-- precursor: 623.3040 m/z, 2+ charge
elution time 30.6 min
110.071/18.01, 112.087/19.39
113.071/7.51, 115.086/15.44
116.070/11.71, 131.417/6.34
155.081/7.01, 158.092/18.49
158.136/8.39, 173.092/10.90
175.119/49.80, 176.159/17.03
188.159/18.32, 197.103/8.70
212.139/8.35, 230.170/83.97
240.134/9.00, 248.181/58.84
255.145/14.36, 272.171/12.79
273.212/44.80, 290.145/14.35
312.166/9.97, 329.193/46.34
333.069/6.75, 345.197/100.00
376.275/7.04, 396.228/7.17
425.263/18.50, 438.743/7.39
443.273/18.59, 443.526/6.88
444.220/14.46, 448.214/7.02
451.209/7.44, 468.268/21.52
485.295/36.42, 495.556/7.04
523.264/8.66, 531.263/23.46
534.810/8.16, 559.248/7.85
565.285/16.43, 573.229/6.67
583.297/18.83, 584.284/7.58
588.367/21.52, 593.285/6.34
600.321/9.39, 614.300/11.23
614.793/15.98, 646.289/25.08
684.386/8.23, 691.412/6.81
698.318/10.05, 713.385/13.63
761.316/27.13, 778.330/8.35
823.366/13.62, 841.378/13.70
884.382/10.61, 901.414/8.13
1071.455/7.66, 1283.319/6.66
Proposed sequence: (tmt)-N(deam)ADDDRGPR
Conf.: near certain
Modifications: a TMT 6/10/11-plex tag on the N-terminus and deamidation on N1
Protein match: Eukaryotic translation initiation factor 3 subunit A (EIF3A, Q14152)
Position in protein: 1062-1070
Organism: Homo sapiens
Precursor neutral mass: 1244.593 Da
Assigned peaks:
immonium R-NH3 112.09
int. GP 155.08
y1-NH3 158.09
y1 175.12
intact tag 230.17
y2-NH3 255.15
y2 272.17
y3-NH3 312.17
y3 329.19
b1 345.20
y8++ 451.21
y4-NH3 468.27
y4 485.30
b3 531.26
y5-NH3 583.30
y5 600.32
precursor-H2O++ 614.30
precursor-NH3++ 614.79
b4 646.29
y6-NH3 698.32
b5 761.32
y8-NH3 884.38
y8 901.41

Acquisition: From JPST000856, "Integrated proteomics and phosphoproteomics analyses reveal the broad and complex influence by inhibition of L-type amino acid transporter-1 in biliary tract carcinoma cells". Sampled organism(s): Homo sapiens. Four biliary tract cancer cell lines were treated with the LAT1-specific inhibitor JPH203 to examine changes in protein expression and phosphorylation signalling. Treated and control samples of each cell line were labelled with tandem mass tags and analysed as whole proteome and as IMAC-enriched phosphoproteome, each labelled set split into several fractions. Sample details: strain: KKU-100; material: biliary tract cancer cells; extract: whole proteome. Proteins were proteolysed with trypsin. Instrument = Q Exactive.